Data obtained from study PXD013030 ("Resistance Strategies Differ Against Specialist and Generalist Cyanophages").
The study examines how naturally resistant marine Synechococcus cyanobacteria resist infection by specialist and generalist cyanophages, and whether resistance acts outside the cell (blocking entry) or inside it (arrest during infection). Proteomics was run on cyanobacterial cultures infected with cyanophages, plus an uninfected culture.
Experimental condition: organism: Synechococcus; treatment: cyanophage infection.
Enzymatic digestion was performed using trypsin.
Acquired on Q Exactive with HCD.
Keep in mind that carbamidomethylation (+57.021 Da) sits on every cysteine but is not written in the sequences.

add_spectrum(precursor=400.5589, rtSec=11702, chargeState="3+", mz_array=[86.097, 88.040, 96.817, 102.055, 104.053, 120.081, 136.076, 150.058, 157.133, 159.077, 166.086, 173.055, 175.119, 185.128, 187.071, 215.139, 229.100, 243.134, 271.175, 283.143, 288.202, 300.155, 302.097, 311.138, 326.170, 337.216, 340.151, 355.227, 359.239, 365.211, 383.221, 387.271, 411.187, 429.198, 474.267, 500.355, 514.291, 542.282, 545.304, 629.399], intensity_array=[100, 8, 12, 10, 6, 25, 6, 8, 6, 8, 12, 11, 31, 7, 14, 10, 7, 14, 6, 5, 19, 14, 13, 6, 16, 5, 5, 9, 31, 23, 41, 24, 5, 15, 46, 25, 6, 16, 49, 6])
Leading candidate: LELDALADALR (99%)
Mods: none | Molecular formula: C52H90N14O18 | Precursor mass error: -0.7 ppm | Matched intensity: 60% | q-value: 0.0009 | Precursor neutral mass: 1198.655 Da | Stretches of unproven order: L1-E2, L3-A5
Peak labels:
Imm-L/I	86.097
Imm-D	88.040
Imm-E	102.055
int. AL-CO	157.133
int. DA-CO	159.077
y1	175.119
int. AL	185.128
int. DA	187.071
a2	215.139
b2	243.134
y2-NH3	271.175
y2	288.202
int. LDA	300.155
y3	359.239
int. ELDA	429.198
y4	474.267
a5	514.291
b5	542.282
y5	545.304